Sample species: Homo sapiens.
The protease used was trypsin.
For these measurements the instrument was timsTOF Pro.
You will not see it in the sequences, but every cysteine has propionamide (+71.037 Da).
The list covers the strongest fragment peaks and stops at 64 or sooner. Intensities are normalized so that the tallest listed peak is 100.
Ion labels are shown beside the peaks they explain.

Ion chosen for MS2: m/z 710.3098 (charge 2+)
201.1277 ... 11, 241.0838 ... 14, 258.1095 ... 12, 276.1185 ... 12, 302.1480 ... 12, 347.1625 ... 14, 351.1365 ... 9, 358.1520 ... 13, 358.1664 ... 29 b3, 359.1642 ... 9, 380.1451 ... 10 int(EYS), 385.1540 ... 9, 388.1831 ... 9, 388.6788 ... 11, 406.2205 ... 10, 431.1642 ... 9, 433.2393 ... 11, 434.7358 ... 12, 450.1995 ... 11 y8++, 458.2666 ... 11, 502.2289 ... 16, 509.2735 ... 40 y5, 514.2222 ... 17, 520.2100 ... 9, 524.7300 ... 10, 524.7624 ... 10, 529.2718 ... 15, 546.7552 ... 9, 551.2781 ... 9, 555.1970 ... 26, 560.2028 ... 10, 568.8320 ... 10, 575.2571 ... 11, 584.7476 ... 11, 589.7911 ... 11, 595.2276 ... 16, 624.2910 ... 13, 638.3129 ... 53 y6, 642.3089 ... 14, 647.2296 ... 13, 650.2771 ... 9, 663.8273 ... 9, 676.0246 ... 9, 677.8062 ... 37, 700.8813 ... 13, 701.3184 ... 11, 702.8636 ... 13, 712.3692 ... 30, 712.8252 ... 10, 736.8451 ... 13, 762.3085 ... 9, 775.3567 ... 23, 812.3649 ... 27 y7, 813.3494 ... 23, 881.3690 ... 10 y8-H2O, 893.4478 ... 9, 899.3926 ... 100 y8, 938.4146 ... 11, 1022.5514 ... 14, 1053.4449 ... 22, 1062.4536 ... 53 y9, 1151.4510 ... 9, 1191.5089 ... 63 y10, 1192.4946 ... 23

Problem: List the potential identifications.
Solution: VEEYSCEFGSAK
Confidence: 99%

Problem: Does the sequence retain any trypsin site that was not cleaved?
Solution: No, none.

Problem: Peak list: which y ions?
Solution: y5, y6, y7, y8, y9 and y10.

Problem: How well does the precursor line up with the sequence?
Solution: Compared with the calculated m/z (710.3085), the error amounts to +1.9 ppm.